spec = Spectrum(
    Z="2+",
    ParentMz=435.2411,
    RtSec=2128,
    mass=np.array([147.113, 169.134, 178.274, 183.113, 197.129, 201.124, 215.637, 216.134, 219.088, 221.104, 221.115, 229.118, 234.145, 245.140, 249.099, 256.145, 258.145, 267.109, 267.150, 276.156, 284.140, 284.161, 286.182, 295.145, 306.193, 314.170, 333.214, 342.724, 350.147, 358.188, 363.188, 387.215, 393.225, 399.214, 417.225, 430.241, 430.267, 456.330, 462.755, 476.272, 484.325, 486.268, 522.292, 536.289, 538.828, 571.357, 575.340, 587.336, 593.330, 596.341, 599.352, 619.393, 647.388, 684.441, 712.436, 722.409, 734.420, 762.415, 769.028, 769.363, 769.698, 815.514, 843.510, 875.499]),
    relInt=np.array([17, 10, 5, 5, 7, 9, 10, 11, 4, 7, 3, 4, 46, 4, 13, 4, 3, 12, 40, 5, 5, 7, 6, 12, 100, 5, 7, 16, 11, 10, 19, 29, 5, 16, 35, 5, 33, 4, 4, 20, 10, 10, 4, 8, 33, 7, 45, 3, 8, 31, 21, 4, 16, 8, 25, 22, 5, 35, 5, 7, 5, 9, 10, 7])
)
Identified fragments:
- 147.113: y1
- 258.145: y2-H2O
- 267.150: a2
- 276.156: y2
- 295.145: b2
- 363.188: y3
- 476.272: y4
- 575.340: y5
- 722.409: y6
Peptide: FFVLSEK
Estimated confidence: leaning
Could also be: FFVLESK (doubtful)
Another sequence also explains some of the peaks.
Neutral mass: 868.468 Da

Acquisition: The study covers Homo sapiens and Mus musculus. The study asks how the dioxygenase JMJD5 acts on its targets and identifies arginine hydroxylation of ISY1, which then inhibits PRMT6. These runs analyse ISY1 in the presence of wild-type or catalytically dead JMJD5, in triplicate, presumably to detect the JMJD5-dependent hydroxylation. Conditions of this sample: genotype: JMJD5 catalytically dead mutant. The protease used was trypsin. Fragmentation was carried out by HCD, with Orbitrap Fusion Lumos as the instrument.